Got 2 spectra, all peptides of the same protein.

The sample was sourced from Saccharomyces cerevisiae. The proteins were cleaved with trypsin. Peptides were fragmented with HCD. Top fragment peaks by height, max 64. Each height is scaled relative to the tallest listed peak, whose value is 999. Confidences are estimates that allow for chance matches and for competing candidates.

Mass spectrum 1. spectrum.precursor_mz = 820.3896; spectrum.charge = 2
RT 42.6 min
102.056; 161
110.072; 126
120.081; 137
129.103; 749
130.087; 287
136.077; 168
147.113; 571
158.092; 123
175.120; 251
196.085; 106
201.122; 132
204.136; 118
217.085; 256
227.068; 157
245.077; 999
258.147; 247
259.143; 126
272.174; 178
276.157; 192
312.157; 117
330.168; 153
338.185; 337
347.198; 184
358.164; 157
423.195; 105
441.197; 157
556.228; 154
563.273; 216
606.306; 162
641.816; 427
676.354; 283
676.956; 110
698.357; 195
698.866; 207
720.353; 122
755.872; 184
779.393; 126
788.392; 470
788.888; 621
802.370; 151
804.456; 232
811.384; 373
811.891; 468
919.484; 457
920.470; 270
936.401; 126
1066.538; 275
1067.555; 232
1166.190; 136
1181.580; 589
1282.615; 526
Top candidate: EDITDFDKLSEAEK
Certainty: high
Fragment assignments: a1 at 102.056 | Imm-F at 120.081 | y1-H2O at 129.103 | y1-NH3 at 130.087 | y1 at 147.113 | a2 at 217.085 | b2-H2O at 227.068 | b2 at 245.077 | y2-H2O at 258.147 | y2 at 276.157 | a3 at 330.168 | y3 at 347.198 | b3 at 358.164 | b4-H2O at 441.197 | b5-H2O at 556.228 | y5 at 563.273 | y11++ at 641.816 | y6 at 676.354 | y12++ at 698.357 | y13++ at 755.872 | y7 at 804.456 | parent-H2O++ at 811.384 | parent-NH3++ at 811.891 | y8 at 919.484 | y9 at 1066.538 | y10 at 1181.580 | y11 at 1282.615

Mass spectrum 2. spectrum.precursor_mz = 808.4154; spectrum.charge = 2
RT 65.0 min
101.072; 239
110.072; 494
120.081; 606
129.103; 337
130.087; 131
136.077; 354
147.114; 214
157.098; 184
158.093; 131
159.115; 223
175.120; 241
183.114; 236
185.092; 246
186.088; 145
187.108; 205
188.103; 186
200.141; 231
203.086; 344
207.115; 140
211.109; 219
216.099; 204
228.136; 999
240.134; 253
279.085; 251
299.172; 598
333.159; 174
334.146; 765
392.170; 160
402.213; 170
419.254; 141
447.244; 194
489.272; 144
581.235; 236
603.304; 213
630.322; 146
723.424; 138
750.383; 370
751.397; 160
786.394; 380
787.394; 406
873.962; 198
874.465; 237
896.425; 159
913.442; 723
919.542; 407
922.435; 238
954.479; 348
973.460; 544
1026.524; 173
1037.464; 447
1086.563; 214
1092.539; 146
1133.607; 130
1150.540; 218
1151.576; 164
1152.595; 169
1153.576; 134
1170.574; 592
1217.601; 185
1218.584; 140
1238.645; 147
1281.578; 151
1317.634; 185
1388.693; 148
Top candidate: LNAFGSIYFNNDLK
Certainty: high
Fragment assignments: Imm-F at 120.081 | y1-H2O at 129.103 | y1-NH3 at 130.087 | Imm-Y at 136.077 | y1 at 147.114 | a2 at 200.141 | b2-NH3 at 211.109 | b2 at 228.136 | b3 at 299.172 | internal NAF at 333.159 | y4 at 489.272 | y5 at 603.304 | y6 at 750.383 | y7-NH3 at 896.425 | y7 at 913.442 | y8 at 1026.524 | y10 at 1170.574 | y11 at 1317.634 | y12 at 1388.693
Likely co-fragmented peptide: SVM(ox)MIDDLLDSGM(ox)R, 2+, precursor 807.87. Ions: y1 at 175.120 | b2 at 187.108 | b3 at 334.146 | y5 at 581.235 | y8 at 922.435 | y9 at 1037.464 | y10 at 1150.540 | y11 at 1281.578

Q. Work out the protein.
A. Altered inheritance of mitochondria protein 9, mitochondrial (AIM9, P40053).

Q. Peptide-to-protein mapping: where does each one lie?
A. LNAFGSIYFNNDLK (268-281), EDITDFDKLSEAEK (466-479).

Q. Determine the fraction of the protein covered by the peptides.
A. 28 of 627 residues, which is 4%.